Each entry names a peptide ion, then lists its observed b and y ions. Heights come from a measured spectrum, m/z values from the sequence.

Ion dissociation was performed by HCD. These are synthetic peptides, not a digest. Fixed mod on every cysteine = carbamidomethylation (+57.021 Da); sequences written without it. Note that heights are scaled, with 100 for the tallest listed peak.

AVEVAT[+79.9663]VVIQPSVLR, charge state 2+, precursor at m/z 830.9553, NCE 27
171.113 [13] <b2>
175.119 [6] <y1>
288.203 [6] <y2>
300.155 [27] <b3>
399.224 [15] <b4>
470.261 [6] <b5>
571.356 [85] <y5>
699.415 [34] <y6>
750.343 [10] <b7>
812.499 [68] <y7>
849.412 [7] <b8>
911.567 [100] <y8>
1010.636 [12] <y9>
1191.650 [14] <y10>
1262.687 [16] <y11>

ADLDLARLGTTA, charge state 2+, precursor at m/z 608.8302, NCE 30
187.071 [31] <b2>
191.103 [42] <y2>
300.155 [19] <b3>
415.182 [42] <b4>
462.256 [8] <y5>
528.266 [11] <b5>
564.306 [6] <b11^2>
618.357 [39] <y6>
689.394 [100] <y7>
755.405 [17] <b7>
802.478 [67] <y8>
868.489 [11] <b8>
917.505 [89] <y9>
925.510 [14] <b9>
1026.558 [25] <b10>
1030.589 [25] <y10>

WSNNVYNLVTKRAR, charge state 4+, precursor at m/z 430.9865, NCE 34
175.119 [30] <y1>
246.156 [3] <y2>
265.680 [2] <y4^2>
274.119 [5] <b2>
316.204 [8] <y5^2>
365.738 [26] <y6^2>
388.162 [4] <b3>
422.280 [33] <y7^2>
479.301 [100] <y8^2>
502.204 [18] <b4>
530.352 [1] <y4>
560.833 [77] <y9^2>
601.273 [9] <b5>
610.367 [4] <y10^2>
631.400 [6] <y5>
667.389 [4] <y11^2>
730.468 [3] <y6>

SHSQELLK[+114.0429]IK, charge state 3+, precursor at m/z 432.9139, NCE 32
147.113 [15] <y1>
225.098 [46] <b2>
260.197 [28] <y2>
285.119 [5] <b5^2>
308.213 [2] <y4^2>
312.130 [12] <b3>
440.189 [30] <b4>
502.335 [84] <y3>
569.231 [100] <b5>
615.419 [75] <y4>
682.315 [29] <b6>
728.503 [9] <y5>
795.400 [6] <b7>
857.545 [1] <y6>

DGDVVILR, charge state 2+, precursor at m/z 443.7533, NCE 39
173.056 [53] <b2>
175.119 [60] <y1>
288.083 [69] <b3>
288.203 [18] <y2>
387.151 [4] <b4>
401.287 [56] <y3>
500.355 [100] <y4>
599.424 [34] <y5>
714.451 [12] <y6>
771.472 [2] <y7>

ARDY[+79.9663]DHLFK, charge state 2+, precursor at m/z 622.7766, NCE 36
147.113 [23] <y1>
228.146 [4] <b2>
294.181 [38] <y2>
343.172 [4] <b3>
407.265 [6] <y3>
419.648 [100] <b6^2>
476.190 [17] <b7^2>
544.324 [6] <y4>
549.724 [3] <b8^2>
586.202 [2] <b4>
701.229 [54] <b5>
838.288 [46] <b6>
951.372 [10] <b7>
1017.408 [1] <y7>
1098.440 [1] <b8>

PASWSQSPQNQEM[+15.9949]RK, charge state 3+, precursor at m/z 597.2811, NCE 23
169.097 [22] <b2>
674.817 [33] <y11^2>
767.857 [22] <y12^2>
811.373 [100] <y13^2>
846.892 [33] <y14^2>

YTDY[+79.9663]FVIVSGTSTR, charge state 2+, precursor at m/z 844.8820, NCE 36
175.119 [21] <y1>
265.118 [7] <b2>
276.167 [2] <y2>
363.199 [2] <y3>
380.145 [14] <b3>
521.268 [17] <y5>
608.300 [70] <y6>
623.175 [20] <b4>
707.368 [83] <y7>
770.243 [6] <b5>
820.452 [100] <y8>
869.312 [3] <b6>
919.521 [55] <y9>
1066.589 [34] <y10>
1309.619 [8] <y11>
1424.646 [10] <y12>

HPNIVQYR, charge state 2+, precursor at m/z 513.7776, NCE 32
175.119 [24] <y1>
235.119 [54] <b2>
338.182 [5] <y2>
445.248 [53] <y7^2>
462.246 [2] <b4>
466.241 [19] <y3>
561.314 [2] <b5>
565.309 [31] <y4>
678.393 [35] <y5>
689.373 [2] <b6>
792.436 [62] <y6>
889.489 [100] <y7>